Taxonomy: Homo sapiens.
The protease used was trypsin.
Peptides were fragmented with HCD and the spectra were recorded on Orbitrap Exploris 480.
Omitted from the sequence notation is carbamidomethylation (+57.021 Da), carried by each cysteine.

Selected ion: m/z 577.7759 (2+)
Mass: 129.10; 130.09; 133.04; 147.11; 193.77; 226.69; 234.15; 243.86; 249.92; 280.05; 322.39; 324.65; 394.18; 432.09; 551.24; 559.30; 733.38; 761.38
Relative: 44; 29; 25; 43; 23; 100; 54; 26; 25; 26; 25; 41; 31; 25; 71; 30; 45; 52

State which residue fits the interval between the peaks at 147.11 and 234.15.
Gap of 87.04 observed, consistent with residue mass 87.03 for serine (S).

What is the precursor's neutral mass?
M = (m/z − 1.00728) × 2 = 1153.537 Da.

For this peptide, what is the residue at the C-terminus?
Lysine (K)

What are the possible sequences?
  RFSCPLCSK	0.99

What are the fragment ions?
147.11 y1, 234.15 y2, 394.18 y3, 551.24 b4, 324.65 b5++, 761.38 b6, 129.10 y1-H2O, 130.09 y1-NH3, 733.38 a6, 133.04 immonium C(cam)

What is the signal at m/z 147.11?
The ion observed at m/z 147.11 is y1. It represents the last residue (K), charge 1+.

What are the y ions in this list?
y1, y2 and y3.

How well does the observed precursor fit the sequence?
theoretical_mz=577.7759; error=0.0 ppm.

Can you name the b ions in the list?
b4, b5 and b6.